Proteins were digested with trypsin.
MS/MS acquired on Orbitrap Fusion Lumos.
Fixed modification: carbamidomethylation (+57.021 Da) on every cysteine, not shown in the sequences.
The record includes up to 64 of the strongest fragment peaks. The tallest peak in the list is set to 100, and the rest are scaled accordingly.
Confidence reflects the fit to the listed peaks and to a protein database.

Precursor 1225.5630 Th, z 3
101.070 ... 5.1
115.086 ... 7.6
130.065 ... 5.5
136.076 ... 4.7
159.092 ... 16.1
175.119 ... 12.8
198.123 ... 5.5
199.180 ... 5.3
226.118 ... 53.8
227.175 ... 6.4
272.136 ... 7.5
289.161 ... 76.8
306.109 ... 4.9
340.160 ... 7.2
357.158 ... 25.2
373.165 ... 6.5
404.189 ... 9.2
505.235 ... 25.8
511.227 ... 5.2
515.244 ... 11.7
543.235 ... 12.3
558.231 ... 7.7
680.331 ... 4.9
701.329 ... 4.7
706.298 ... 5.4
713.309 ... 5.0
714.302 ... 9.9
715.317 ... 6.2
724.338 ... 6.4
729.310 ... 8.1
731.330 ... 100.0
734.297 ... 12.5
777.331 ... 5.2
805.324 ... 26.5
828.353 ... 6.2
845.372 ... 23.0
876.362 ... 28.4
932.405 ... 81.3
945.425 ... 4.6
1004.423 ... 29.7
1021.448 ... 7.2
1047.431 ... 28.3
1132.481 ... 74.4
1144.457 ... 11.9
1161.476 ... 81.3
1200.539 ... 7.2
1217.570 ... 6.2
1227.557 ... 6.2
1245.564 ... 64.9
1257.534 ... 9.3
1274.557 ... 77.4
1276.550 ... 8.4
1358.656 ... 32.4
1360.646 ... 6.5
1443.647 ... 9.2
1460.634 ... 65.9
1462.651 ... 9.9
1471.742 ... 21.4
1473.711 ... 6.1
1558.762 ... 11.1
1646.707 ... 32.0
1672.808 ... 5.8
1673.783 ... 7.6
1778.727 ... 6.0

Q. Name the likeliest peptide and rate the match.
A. GMGYSTHAAQQILLSNPQMWWLNDSNPETDNR
Match confidence: secure
Other possibilities: none found

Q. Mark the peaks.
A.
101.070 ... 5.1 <imm(Q)>
115.086 ... 7.6 <?>
130.065 ... 5.5 <?>
136.076 ... 4.7 <imm(Y)>
159.092 ... 16.1 <imm(W)>
175.119 ... 12.8 <y1>
198.123 ... 5.5 <PQ-CO internal>
199.180 ... 5.3 <IL-CO internal>
226.118 ... 53.8 <PQ internal>
227.175 ... 6.4 <IL internal>
272.136 ... 7.5 <y2-NH3>
289.161 ... 76.8 <y2>
306.109 ... 4.9 <?>
340.160 ... 7.2 <NPQ internal>
357.158 ... 25.2 <PQM internal>
373.165 ... 6.5 <WW internal>
404.189 ... 9.2 <y3>
505.235 ... 25.8 <y4>
511.227 ... 5.2 <?>
515.244 ... 11.7 <?>
543.235 ... 12.3 <PQMW internal>
558.231 ... 7.7 <b11-NH3 2+>
680.331 ... 4.9 <?>
701.329 ... 4.7 <?>
706.298 ... 5.4 <a7>
713.309 ... 5.0 <?>
714.302 ... 9.9 <y6-NH3>
715.317 ... 6.2 <?>
724.338 ... 6.4 <?>
729.310 ... 8.1 <?>
731.330 ... 100.0 <y6>
734.297 ... 12.5 <b7>
777.331 ... 5.2 <a8>
805.324 ... 26.5 <b8>
828.353 ... 6.2 <y7-NH3>
845.372 ... 23.0 <y7>
876.362 ... 28.4 <b9>
932.405 ... 81.3 <y8>
945.425 ... 4.6 <?>
1004.423 ... 29.7 <b10>
1021.448 ... 7.2 <?>
1047.431 ... 28.3 <y9>
1132.481 ... 74.4 <b11>
1144.457 ... 11.9 <y10-NH3>
1161.476 ... 81.3 <y10>
1200.539 ... 7.2 <?>
1217.570 ... 6.2 <a12>
1227.557 ... 6.2 <b12-H2O>
1245.564 ... 64.9 <b12>
1257.534 ... 9.3 <y11-NH3>
1274.557 ... 77.4 <y11>
1276.550 ... 8.4 <?>
1358.656 ... 32.4 <b13>
1360.646 ... 6.5 <?>
1443.647 ... 9.2 <?>
1460.634 ... 65.9 <y12>
1462.651 ... 9.9 <?>
1471.742 ... 21.4 <b14>
1473.711 ... 6.1 <?>
1558.762 ... 11.1 <b15>
1646.707 ... 32.0 <y13>
1672.808 ... 5.8 <b16>
1673.783 ... 7.6 <?>
1778.727 ... 6.0 <?>

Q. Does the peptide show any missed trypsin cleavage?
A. None.

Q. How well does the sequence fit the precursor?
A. Expected m/z 1225.5632; deviation -0.2 ppm.